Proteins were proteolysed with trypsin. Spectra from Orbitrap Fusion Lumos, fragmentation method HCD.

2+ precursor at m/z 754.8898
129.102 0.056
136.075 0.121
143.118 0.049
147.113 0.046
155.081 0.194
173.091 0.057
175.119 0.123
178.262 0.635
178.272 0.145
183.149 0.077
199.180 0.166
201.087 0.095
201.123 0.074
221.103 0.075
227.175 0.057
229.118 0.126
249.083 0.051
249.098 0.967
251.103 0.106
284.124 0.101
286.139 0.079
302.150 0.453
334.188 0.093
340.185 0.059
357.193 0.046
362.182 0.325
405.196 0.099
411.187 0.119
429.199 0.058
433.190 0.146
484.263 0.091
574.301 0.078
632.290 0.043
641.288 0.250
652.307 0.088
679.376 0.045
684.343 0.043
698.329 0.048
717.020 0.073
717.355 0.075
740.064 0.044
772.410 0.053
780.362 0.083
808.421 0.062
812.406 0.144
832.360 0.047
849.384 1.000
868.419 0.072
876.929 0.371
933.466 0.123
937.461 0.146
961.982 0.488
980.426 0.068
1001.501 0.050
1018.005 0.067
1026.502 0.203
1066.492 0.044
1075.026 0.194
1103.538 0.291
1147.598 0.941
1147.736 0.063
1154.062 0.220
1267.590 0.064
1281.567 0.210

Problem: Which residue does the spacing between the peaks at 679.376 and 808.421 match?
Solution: Between the peaks lies a gap of 129.045, matching glutamate (E), for which the residue mass is 129.043.

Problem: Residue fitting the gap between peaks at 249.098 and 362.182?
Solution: The distance between the peaks is 113.084, which fits the residue mass of leucine or isoleucine (L/I), 113.084.

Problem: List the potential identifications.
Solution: [-17.0265]-QHIPLEEYAANLK
Posterior probability: 99%

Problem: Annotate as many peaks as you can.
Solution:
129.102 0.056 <y1-18>
136.075 0.121 <imm(Y)>
143.118 0.049 <n/a>
147.113 0.046 <y1>
155.081 0.194 <n/a>
173.091 0.057 <n/a>
175.119 0.123 <n/a>
178.262 0.635 <n/a>
178.272 0.145 <n/a>
183.149 0.077 <n/a>
199.180 0.166 <n/a>
201.087 0.095 <n/a>
201.123 0.074 <n/a>
221.103 0.075 <a2>
227.175 0.057 <n/a>
229.118 0.126 <n/a>
249.083 0.051 <n/a>
249.098 0.967 <b2>
251.103 0.106 <n/a>
284.124 0.101 <n/a>
286.139 0.079 <n/a>
302.150 0.453 <n/a>
334.188 0.093 <a3>
340.185 0.059 <internal PLE>
357.193 0.046 <n/a>
362.182 0.325 <b3>
405.196 0.099 <n/a>
411.187 0.119 <n/a>
429.199 0.058 <n/a>
433.190 0.146 <n/a>
484.263 0.091 <n/a>
574.301 0.078 <y10(2+)>
632.290 0.043 <internal PLEEY>
641.288 0.250 <n/a>
652.307 0.088 <n/a>
679.376 0.045 <y6>
684.343 0.043 <n/a>
698.329 0.048 <n/a>
717.020 0.073 <n/a>
717.355 0.075 <n/a>
740.064 0.044 <n/a>
772.410 0.053 <n/a>
780.362 0.083 <n/a>
808.421 0.062 <y7>
812.406 0.144 <n/a>
832.360 0.047 <n/a>
849.384 1.000 <n/a>
868.419 0.072 <n/a>
876.929 0.371 <n/a>
933.466 0.123 <n/a>
937.461 0.146 <y8>
961.982 0.488 <n/a>
980.426 0.068 <n/a>
1001.501 0.050 <n/a>
1018.005 0.067 <n/a>
1026.502 0.203 <n/a>
1066.492 0.044 <n/a>
1075.026 0.194 <n/a>
1103.538 0.291 <n/a>
1147.598 0.941 <y10>
1147.736 0.063 <n/a>
1154.062 0.220 <n/a>
1267.590 0.064 <n/a>
1281.567 0.210 <n/a>

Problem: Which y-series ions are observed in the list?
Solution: y1, y6, y7, y8 and y10.